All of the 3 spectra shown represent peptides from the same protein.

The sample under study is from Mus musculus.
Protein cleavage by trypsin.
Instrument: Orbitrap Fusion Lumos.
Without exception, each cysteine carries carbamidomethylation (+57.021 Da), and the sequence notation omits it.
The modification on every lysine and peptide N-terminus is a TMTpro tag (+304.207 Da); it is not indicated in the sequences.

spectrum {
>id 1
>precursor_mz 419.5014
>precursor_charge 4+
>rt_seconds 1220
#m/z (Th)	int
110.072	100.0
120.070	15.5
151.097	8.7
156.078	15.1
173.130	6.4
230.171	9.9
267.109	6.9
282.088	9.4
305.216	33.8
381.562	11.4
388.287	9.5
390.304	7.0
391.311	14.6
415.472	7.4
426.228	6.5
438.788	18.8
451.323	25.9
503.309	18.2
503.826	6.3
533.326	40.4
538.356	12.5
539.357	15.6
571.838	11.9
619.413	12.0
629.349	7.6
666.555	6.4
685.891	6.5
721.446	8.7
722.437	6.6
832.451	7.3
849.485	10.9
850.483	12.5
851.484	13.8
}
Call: IDHETRPAK
Estimated probability: 0.99
Assigned peaks:
451.323,y1
619.413,y3
438.788,y5²⁺
503.309,y6²⁺
571.838,y7²⁺
381.562,y7³⁺
629.349,y8²⁺
533.326,b2
390.304,a1
267.109,HE internal
110.072,imm. H
305.216,cleaved tag

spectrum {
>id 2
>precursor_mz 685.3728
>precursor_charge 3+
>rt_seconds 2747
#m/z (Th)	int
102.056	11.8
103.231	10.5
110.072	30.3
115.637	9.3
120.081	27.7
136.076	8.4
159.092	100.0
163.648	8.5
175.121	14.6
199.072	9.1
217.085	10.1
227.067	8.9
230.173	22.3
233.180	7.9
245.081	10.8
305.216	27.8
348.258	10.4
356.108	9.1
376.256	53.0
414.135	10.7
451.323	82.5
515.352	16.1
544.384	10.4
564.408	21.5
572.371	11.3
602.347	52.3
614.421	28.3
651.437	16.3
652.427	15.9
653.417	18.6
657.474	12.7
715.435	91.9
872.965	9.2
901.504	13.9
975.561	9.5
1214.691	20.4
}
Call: APELWEDEESLK
Estimated probability: 0.99
Assigned peaks:
451.323,y1
564.408,y2
651.437,y3
376.256,b1
602.347,b3
715.435,b4
901.504,b5
348.258,a1
199.072,ES-H2O internal
217.085,ES internal
102.056,imm. E
159.092,imm. W
305.216,cleaved tag

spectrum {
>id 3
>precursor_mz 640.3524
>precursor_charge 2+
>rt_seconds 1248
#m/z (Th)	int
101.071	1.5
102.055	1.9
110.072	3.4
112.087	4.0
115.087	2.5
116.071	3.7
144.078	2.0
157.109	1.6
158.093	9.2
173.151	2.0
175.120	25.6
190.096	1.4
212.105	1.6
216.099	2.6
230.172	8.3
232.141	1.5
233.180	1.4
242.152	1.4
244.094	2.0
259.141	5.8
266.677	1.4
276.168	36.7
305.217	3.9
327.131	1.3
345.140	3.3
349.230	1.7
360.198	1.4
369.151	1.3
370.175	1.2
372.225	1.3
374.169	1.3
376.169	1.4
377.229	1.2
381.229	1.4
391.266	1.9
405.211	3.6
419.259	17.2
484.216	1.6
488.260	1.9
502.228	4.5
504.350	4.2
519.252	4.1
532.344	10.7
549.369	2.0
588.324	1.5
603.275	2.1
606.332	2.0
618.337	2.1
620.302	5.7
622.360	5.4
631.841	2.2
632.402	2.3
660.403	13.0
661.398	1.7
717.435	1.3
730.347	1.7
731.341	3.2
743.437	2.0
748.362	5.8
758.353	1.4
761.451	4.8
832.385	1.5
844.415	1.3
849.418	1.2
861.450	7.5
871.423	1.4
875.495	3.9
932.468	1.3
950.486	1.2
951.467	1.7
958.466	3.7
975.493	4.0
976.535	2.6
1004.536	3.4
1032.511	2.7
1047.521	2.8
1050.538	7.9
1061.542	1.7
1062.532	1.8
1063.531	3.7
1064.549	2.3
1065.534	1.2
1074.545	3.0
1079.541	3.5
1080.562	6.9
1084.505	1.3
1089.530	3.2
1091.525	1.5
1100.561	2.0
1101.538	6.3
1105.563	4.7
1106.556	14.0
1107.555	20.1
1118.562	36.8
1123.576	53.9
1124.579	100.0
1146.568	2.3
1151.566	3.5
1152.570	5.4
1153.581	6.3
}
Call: NLQTNETR
Estimated probability: 0.99
Assigned peaks:
175.120,y1
276.168,y2
405.211,y3
519.252,y4
620.302,y5
748.362,y6
861.450,y7
419.259,b1
532.344,b2
660.403,b3
761.451,b4
875.495,b5
1004.536,b6
157.109,y1-H2O
158.093,y1-NH3
259.141,y2-NH3
502.228,y4-NH3
603.275,y5-NH3
730.347,y6-H2O
731.341,y6-NH3
844.415,y7-NH3
743.437,b4-H2O
391.266,a1
504.350,a2
632.402,a3
631.841,parent-NH3²⁺
327.131,TNE-H2O internal
345.140,TNE internal
101.071,imm. Q
102.055,imm. E
112.087,imm. R-NH3
305.217,cleaved tag

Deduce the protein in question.
Receptor-type tyrosine-protein phosphatase N2 (Ptprn2, P80560).

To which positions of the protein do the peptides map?
IDHETRPAK (172-180), APELWEDEESLK (464-475), NLQTNETR (880-887).

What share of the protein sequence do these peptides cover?
29 of 1001 residues covered (3%).